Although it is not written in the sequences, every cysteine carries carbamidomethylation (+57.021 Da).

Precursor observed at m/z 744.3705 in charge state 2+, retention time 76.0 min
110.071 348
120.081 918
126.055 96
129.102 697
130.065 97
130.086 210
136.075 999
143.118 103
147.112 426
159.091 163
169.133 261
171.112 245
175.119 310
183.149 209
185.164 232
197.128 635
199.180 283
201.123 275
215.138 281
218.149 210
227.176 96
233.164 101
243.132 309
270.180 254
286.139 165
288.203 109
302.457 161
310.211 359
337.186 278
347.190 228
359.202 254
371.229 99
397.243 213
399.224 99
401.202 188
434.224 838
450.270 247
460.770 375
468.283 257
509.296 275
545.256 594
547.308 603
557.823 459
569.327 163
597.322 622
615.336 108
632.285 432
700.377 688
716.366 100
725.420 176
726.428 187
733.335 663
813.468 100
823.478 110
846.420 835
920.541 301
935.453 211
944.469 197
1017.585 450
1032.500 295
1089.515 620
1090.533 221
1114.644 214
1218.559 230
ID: VGLEGWLTSPDDAK
Conf.: 99%
Mods: none
Precursor mass error: -2.6 ppm
Intensity explained: 31%
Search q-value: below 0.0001
Source protein: Neprilysin-2 (100115299, A0A7M7H5N6)
Location: 31-44
Species: Nasonia vitripennis
Observed mass: 1486.726 Da
Fragment assignments:
- 129.102: a2
- 130.086: y1-NH3
- 147.112: y1
- 159.091: imm(W)
- 201.123: y2-NH3
- 218.149: y2
- 270.180: b3
- 286.139: int TSP
- 371.229: a4
- 399.224: b4
- 545.256: y5
- 632.285: y6
- 733.335: y7
- 846.420: y8
- 1032.500: y9
- 1089.515: y10
- 1218.559: y11

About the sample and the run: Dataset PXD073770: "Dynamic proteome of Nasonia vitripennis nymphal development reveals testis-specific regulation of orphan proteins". Material from Nasonia vitripennis was analysed. Peptides were generated by digestion with trypsin. The spectra were recorded on Q Exactive HF.